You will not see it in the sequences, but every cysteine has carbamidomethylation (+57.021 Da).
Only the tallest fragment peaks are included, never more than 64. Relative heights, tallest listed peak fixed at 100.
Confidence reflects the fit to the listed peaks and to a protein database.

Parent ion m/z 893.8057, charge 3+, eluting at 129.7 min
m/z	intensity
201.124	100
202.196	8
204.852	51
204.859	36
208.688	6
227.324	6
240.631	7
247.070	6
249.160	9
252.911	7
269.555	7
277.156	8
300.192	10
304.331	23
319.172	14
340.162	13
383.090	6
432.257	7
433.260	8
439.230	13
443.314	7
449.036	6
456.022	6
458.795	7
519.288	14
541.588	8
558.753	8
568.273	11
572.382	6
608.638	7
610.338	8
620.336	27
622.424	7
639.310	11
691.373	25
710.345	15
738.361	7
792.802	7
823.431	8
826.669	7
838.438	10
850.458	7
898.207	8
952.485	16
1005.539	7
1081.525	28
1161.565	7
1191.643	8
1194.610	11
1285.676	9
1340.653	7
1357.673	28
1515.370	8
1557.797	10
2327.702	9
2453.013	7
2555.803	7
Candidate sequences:
1. TVVPGGGAVEAALSIYLENFATSLGSR [99%]
Chemical formula: C119H191N31O39
Error: +1.4 ppm
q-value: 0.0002
Neutral mass: 2678.395 Da
Identified fragments: 201.124 [b2], 1357.673 [y12], 1081.525 [y10], 620.336 [y6], 691.373 [y7], 952.485 [y9], 519.288 [y5], 319.172 [y3], 439.230 [int. PGGGAV], 340.162 [int. PGGGA], 1194.610 [y11], 1557.797 [y14], 300.192 [b3], 838.438 [y8], 249.160 [int. IY-CO], 1191.643 [b14-H2O], 277.156 [int. IY], 1340.653 [y12-NH3], 432.257 [y4]

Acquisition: enzyme=trypsin. MS/MS acquired on Q Exactive.